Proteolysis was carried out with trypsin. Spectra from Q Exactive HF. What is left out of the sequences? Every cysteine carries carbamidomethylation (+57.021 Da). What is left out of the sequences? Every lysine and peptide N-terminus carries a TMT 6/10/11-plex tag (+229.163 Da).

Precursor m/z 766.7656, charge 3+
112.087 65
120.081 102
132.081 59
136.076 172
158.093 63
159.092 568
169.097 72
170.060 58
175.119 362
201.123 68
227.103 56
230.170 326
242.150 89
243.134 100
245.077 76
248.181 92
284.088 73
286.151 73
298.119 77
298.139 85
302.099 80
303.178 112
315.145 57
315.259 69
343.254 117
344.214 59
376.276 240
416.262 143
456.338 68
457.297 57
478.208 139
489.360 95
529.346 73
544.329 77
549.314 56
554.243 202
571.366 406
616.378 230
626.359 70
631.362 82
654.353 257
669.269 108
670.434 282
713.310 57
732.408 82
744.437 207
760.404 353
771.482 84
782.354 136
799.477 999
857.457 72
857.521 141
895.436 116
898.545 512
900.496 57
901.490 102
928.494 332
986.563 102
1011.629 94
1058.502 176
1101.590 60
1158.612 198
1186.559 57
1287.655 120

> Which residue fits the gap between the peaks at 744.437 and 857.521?
Between the peaks lies a gap of 113.084, matching leucine or isoleucine (L/I), for which the residue mass is 113.084.

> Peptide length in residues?
Residues: 18.

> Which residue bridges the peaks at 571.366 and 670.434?
The residue mass of valine (V) is 99.068, which matches the gap of 99.068.

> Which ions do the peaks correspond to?
175.119 -> y1 +R | 303.178 -> y2 +Q | 416.262 -> y3 +L | 529.346 -> y4 +L | 616.378 -> y5 +S | 744.437 -> y6 +Q | 857.521 -> y7 +L | 986.563 -> y8 +E | 1101.590 -> y9 +D | 1158.612 -> y10 +G | 1287.655 -> y11 +E | 343.254 -> b1 +I | 456.338 -> b2 +L | 571.366 -> b3 +D | 670.434 -> b4 +V | 799.477 -> b5 +E | 898.545 -> b6 +V | 1011.629 -> b7 +I | 158.093 -> y1-NH3 | 286.151 -> y2-NH3 | 315.259 -> a1 | 771.482 -> a5 | 201.123 -> internal-SL | 242.150 -> internal-LQ | 243.134 -> internal-IE | 245.077 -> internal-DE | 284.088 -> internal-EGD-H2O | 302.099 -> internal-EGD | 112.087 -> immonium R-NH3 | 230.170 -> intact tag

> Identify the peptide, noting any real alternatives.
ILDVEVIEGDELQSLLQR
Posterior probability: 99%
Alternatives: none

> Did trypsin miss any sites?
None were missed.